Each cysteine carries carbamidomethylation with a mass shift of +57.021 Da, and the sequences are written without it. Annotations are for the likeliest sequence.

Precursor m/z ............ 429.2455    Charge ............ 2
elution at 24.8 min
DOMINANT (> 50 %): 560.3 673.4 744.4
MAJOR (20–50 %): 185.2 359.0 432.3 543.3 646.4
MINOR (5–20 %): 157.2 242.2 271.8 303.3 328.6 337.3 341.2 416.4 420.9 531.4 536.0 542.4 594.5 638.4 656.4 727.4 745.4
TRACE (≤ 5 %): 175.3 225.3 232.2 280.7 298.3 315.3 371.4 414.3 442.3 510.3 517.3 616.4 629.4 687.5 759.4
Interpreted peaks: 175.3: y1 | 232.2: y2 | 303.3: y3 | 432.3: y4 | 560.3: y5 | 280.7: y5^2 | 673.4: y6 | 337.3: y6^2 | 744.4: y7 | 185.2: b2 | 298.3: b3 | 414.3: y4-H2O | 542.4: y5-H2O | 543.3: y5-NH3 | 656.4: y6-NH3 | 727.4: y7-NH3 | 157.2: a2 or y1-H2O | 745.4: y7 isotope
Interpretation: LALQEAGR
Confidence: 0.99
Molecular formula: C36H64N12O12 | Calculated mass: 856.4767 Da | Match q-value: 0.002 | Residues whose order the peaks leave open: none

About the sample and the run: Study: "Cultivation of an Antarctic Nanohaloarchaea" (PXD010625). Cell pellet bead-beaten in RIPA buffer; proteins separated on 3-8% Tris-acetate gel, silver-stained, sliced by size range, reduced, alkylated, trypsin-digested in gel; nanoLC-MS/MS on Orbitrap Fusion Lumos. Recorded for this sample: run type: fraction series; organism: Candidatus Nanohaloarchaeum antarcticus with Halorubrum lacusprofundi (enrichment co-culture); material: cells (whole cell protein extract); extract: SDS-PAGE gel slice, in-gel trypsin digest; fraction: gel slice 52-95 kDa. The sample was digested using trypsin. The instrument was Orbitrap Fusion Lumos. MS2 resolution: low (0.5 m/z tolerance).